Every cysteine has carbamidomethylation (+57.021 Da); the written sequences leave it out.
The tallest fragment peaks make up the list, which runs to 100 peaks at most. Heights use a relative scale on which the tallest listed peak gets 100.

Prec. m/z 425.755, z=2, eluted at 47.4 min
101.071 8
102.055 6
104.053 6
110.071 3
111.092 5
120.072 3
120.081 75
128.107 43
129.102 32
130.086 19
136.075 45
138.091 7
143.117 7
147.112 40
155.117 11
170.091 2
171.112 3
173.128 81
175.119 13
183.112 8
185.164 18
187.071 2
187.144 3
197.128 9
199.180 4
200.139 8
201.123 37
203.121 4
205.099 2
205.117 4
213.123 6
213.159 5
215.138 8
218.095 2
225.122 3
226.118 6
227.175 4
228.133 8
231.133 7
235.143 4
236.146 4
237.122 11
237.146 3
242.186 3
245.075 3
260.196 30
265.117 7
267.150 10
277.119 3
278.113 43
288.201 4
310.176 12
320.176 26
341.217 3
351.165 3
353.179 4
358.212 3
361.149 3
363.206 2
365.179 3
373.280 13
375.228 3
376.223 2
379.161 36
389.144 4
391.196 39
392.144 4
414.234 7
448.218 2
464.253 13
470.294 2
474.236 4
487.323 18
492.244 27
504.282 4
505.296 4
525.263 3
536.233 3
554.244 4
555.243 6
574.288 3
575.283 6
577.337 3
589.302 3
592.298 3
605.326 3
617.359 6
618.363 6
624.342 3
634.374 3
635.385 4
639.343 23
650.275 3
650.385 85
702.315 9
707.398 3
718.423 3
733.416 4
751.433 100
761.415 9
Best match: VTYNIIK
Conf.: confident
Alternatives: none
Modifications: none
Chemical formula: C40H67N9O11
Calculated monoisotopic mass: 849.4960 Da
Explained intensity: 52%
Backbone bonds with an ion: 6 of 6
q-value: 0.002
Protein match: V-type proton ATPase catalytic subunit A (AXG93_903s1220, A0A176W0V3)
Protein positions: 569-575
Species: Marchantia polymorpha
Neutral mass: 849.495 Da
Stretches of unproven order: none
Fragment assignments: 129.10 is y1-H2O, 130.09 is y1-NH3, 136.08 is imm Y, 147.11 is y1, 173.13 is a2, 183.11 is b2-H2O, 201.12 is b2, 242.19 is y2-H2O, 260.20 is y2, 341.22 is int. NII, 361.15 is int. TYN-H2O, 373.28 is y3, 376.22 is y6^2, 379.16 is int. TYN, 391.20 is int. YNI, 470.29 is y4-NH3, 487.32 is y4, 492.24 is int. TYNI, 504.28 is int. YNII, 574.29 is b5-NH3, 650.39 is y5, 733.42 is y6-H2O, 751.43 is y6

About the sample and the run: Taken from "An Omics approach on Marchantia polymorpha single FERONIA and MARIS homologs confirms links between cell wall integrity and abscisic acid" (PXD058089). The material is from Marchantia polymorpha. Recorded for this sample: run type: fraction series; material: thallus with rhizoids; pooled conditions: Tak-1, Tak-2, Mpfer-1, Mpmri-1; extract: strong cation exchange fractionation; fraction: SCX fraction 7. Enzyme: trypsin. Fragmentation by HCD; spectra measured on Q Exactive Plus.